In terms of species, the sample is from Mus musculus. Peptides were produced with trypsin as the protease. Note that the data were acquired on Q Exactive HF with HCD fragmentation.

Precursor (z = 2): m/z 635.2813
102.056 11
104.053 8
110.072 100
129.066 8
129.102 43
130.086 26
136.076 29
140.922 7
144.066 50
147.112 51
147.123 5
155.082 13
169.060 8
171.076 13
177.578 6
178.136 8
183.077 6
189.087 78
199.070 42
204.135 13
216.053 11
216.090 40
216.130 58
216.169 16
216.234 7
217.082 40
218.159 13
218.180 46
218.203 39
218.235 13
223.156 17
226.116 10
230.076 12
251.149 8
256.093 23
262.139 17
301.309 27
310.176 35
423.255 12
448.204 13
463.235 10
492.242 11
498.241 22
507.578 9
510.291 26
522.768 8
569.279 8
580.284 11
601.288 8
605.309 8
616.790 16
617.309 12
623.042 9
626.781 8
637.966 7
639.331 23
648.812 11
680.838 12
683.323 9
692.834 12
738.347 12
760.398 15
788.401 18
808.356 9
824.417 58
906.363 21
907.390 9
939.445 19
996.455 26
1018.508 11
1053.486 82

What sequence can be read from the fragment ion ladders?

The neutral mass calculated from the precursor m/z 635.2813 and charge 2+ is 1268.548 Da.

Take water plus a proton (19.018) as the start and read the y series from the C-terminus:
y1 147.112: +128.094 = K
y2 310.176: +163.064 = Y
y3 423.255: +113.079 = L/I
y4 510.291: +87.036 = S
y5 639.331: +129.040 = E
y7 824.417: +185.086 = a gap that could be A + N, or G + Q
y8 939.445: +115.028 = D
y9 996.455: +57.010 = G
y10 1053.486: +57.031 = G
MH+ exceeds the last y ion by 216.07, corresponding to a gap that could be D + T, or E + S

What the steps support is (216.07 Da)GGD(185.086 Da)ESLYK; they leave the rest open. I and L are not distinguished.

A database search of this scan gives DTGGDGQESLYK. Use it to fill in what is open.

Gap 216.07 -> DT (216.075)
Gap 185.086 -> GQ (185.080)
Calculated mass 1268.552 Da; observed 1268.548 Da.

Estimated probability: 99%
Peaks accounted for: 1053.486 [y10+]; 189.087 [a2+]; 824.417 [y7+]; 147.112 [y1+]; 129.102 [y1-H2O+]; 199.070 [b2-H2O+]; 217.082 [b2+]; 310.176 [y2+]; 136.076 [immonium Y]; 996.455 [y9+]; 130.086 [y1-NH3+]; 510.291 [y4+]; 639.331 [y5+]; 256.093 [b3-H2O+]; 939.445 [y8+]; 230.076 [int GGD]; 423.255 [y3+]; 102.056 [immonium E]; 626.781 [p-NH3++]